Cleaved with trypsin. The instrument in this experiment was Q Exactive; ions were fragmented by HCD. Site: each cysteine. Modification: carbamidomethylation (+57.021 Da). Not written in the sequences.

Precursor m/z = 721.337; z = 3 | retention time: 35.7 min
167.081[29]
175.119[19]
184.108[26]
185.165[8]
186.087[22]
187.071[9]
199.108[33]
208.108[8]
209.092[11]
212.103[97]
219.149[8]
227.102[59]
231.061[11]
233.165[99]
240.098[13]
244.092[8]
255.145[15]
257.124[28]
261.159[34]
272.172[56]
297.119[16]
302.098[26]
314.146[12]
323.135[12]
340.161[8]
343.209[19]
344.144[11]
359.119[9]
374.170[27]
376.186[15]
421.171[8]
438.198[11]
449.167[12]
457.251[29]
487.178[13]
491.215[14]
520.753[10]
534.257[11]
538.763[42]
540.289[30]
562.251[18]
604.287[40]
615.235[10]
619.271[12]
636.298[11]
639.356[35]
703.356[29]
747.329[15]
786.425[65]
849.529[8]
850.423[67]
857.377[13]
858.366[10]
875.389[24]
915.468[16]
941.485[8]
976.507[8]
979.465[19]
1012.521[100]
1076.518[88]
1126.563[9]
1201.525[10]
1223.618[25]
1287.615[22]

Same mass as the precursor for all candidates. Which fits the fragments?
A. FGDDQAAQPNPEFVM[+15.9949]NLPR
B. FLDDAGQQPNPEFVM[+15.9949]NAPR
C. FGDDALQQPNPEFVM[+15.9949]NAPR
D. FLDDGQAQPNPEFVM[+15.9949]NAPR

Best fit: B

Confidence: very strong
Peak annotations: 175.12 = y1 | 272.17 = y2 | 343.21 = y3 | 457.25 = y4 | 604.29 = y5 | 703.36 = y6 | 850.42 = y7 | 979.47 = y8 | 1076.52 = y9 | 538.76 = y9^2+ | 1287.62 = y11 | 261.16 = b2 | 376.19 = b3 | 491.22 = b4 | 562.25 = b5 | 619.27 = b6 | 747.33 = b7 | 875.39 = b8 | 255.15 = y2-NH3 | 540.29 = y5-CH4SO | 639.36 = y6-CH4SO | 786.43 = y7-CH4SO | 915.47 = y8-CH4SO | 1012.52 = y9-CH4SO | 1126.56 = y10-CH4SO | 1223.62 = y11-CH4SO | 857.38 = b8-H2O | 858.37 = b8-NH3 | 233.17 = a2 | 534.26 = a5 | 184.11 = int(PN-CO) | 186.09 = int(GQ) | 187.07 = int(DA) | 199.11 = int(PE-CO) | 209.09 = int(PE-H2O) | 212.10 = int(PN) | 227.10 = int(PE) | 231.06 = int(DD) | 244.09 = int(DAG) | 257.12 = int(QQ) | 302.10 = int(DDA) | 314.15 = int(GQQ) | 340.16 = int(QPN) | 344.14 = int(LDD) | 359.12 = int(DDAG) | 374.17 = int(PEF) | 438.20 = int(PNPE)